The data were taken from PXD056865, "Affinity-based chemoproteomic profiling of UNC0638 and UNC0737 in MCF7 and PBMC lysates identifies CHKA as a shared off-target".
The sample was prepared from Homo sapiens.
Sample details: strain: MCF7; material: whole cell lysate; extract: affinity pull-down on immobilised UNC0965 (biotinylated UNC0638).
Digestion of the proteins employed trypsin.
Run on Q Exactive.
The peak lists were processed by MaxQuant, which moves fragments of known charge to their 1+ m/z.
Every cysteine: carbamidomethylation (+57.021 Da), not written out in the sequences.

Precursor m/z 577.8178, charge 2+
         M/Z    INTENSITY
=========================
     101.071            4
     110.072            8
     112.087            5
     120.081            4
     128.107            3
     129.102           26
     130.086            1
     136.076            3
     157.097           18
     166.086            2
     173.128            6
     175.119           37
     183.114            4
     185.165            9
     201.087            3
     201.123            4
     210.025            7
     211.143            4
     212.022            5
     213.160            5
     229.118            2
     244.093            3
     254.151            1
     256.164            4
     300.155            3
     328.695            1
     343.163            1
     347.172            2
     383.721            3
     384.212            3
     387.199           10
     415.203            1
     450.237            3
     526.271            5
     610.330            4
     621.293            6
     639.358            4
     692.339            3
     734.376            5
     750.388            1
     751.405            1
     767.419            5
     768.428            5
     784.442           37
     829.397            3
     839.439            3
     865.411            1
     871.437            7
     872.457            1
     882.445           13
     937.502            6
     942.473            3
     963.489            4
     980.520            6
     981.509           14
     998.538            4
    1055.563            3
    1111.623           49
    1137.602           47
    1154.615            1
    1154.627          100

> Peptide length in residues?
9 residues.

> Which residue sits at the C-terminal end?
Arginine, i.e. R.

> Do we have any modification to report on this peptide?
Yes (carbamylation on the N-terminus).

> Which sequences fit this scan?
[Carbamyl]-IVDQIRPDR
Confidence: very likely

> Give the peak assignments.
101.071 = immonium Q, 112.087 = immonium R-NH3, 129.102 = a1, 157.097 = b1, 175.119 = y1, 256.164 = b2, 328.695 = y5++, 343.163 = int. VDQ, 383.721 = y6-H2O++, 384.212 = y6-NH3++, 387.199 = y3, 450.237 = y7++, 526.271 = y4-NH3, 639.358 = y5-NH3, 751.405 = b6-NH3, 767.419 = y6-NH3, 768.428 = b6, 784.442 = y6, 882.445 = y7-NH3, 963.489 = b8-NH3, 980.520 = b8, 981.509 = y8-NH3, 998.538 = y8, 1154.627 = prec